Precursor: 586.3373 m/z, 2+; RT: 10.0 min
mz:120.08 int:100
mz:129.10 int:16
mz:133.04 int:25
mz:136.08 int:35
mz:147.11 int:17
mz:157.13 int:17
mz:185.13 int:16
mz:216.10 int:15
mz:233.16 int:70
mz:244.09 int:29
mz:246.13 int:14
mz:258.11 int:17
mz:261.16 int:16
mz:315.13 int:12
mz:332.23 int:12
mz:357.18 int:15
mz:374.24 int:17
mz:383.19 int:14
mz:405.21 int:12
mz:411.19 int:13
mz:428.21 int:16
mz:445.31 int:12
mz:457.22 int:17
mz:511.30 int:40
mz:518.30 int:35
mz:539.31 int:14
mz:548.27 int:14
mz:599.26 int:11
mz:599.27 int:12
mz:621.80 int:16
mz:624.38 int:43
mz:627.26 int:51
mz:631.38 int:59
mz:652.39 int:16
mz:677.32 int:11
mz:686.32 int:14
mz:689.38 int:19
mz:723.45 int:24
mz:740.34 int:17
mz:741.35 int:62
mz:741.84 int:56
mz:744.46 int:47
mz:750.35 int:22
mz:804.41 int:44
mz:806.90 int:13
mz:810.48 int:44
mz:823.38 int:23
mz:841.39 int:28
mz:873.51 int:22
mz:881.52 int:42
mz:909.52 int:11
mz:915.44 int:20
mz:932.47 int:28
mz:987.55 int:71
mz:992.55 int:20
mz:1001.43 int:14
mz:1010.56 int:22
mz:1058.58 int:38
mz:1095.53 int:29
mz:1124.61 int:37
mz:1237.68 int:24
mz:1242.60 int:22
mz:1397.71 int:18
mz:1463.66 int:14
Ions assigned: 405.21 (y_3 +TER), 518.30 (y_4 +L), 631.38 (y_5 +L), 744.46 (y_6 +L), 873.51 (y_7 +E), 987.55 (y_8 +N), 1058.58 (y_9 +A), 185.13 (b_2 +IA), 428.21 (b_4 +NE), 411.19 (b_4-17), 157.13 (a_2), 315.13 (int. ANE), 357.18 (int. NEL)
Peptide: IANELLLTER
Est. probability: 0.99
PTMs: none
Molecular formula: C51H90N14O17
Bonds covered: 7 of 9
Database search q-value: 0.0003
Observed mass: 1170.660 Da
Order not shown by the fragments: T8-R10

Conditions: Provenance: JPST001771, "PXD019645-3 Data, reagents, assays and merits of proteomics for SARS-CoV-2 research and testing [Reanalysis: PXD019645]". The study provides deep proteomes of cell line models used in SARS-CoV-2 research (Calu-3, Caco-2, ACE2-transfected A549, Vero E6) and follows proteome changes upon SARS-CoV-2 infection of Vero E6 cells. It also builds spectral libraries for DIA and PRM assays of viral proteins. Recorded for this sample: material: cells. Digest: trypsin. Acquired on Orbitrap Fusion Lumos.